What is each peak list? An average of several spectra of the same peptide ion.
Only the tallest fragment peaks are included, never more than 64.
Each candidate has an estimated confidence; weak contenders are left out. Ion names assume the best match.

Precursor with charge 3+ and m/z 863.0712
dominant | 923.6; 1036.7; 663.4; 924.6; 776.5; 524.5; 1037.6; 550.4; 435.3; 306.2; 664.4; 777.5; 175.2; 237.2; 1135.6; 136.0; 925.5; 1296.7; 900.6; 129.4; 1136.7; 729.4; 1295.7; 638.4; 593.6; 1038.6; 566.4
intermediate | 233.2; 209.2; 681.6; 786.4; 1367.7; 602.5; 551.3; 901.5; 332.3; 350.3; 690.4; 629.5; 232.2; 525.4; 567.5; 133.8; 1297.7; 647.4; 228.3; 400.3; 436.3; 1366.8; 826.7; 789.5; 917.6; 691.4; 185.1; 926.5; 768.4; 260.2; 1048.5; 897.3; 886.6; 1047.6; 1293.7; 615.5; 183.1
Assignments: 175.2 is y1+, 306.2 is y2+, 435.3 is y3+, 550.4 is y4+, 663.4 is y5+, 776.5 is y6+, 923.6 is y7+, 1036.7 is y8+, 1135.6 is y9+, 1295.7 is y10+, 1366.8 is y11+, 237.2 is b2+, 350.3 is b3+, 566.4 is b5+, 729.4 is b6+, 786.4 is b7+, 900.6 is b8+, 1047.6 is b9+, 524.5 is b9++, 602.5 is b11-H2O++, 332.3 is b3-H2O+ or y5++, 136.0 is immonium Y, 436.3 is y3+ isotope, 551.3 is y4+ isotope, 664.4 is y5+ isotope, 777.5 is y6+ isotope, 1037.6 is y8+ isotope, 1136.7 is y9+ isotope
Candidate: HVLSEYGNM[+15.9949]SSAC[+57.0215]VLFILDEMR
Est. probability: 0.99
Modifications: oxidation on M9 and carbamidomethylation on C13
Elemental formula: C111H175N29O36S3
Backbone bonds with an ion: 18 of 21
Residues the ladder does not order: H1-V2, S4-E5

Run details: Species of origin: Zea mays. The data were collected using HCD fragmentation. Expect fragment mass errors of up to 0.5 m/z.